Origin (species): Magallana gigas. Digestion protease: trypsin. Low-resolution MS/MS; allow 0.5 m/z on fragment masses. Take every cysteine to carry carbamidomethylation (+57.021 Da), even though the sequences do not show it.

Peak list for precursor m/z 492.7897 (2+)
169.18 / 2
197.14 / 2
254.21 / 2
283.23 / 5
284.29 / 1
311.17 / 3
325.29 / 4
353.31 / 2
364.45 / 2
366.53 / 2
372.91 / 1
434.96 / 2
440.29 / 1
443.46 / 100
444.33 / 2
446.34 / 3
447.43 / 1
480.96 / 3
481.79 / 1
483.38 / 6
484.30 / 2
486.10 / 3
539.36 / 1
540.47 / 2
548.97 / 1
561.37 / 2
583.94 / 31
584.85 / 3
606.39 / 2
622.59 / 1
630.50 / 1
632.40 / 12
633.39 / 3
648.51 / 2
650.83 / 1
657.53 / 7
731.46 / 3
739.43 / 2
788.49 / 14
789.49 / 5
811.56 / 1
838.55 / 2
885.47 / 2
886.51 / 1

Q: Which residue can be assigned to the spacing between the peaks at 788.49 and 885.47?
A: Delta = 96.98; match: proline (P) (residue mass 97.05).

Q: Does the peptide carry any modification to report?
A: Negative.

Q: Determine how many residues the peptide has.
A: It has 10 residues.

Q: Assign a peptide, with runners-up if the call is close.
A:
1. VPGVADTVVK 0.99

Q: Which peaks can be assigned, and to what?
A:
325.29  a4
353.31  b4
443.46  y9^2
446.34  y4
447.43  y4 iso1
632.40  y6
633.39  y6 iso1
731.46  y7
788.49  y8
789.49  y8 iso1
885.47  y9
886.51  y9 iso1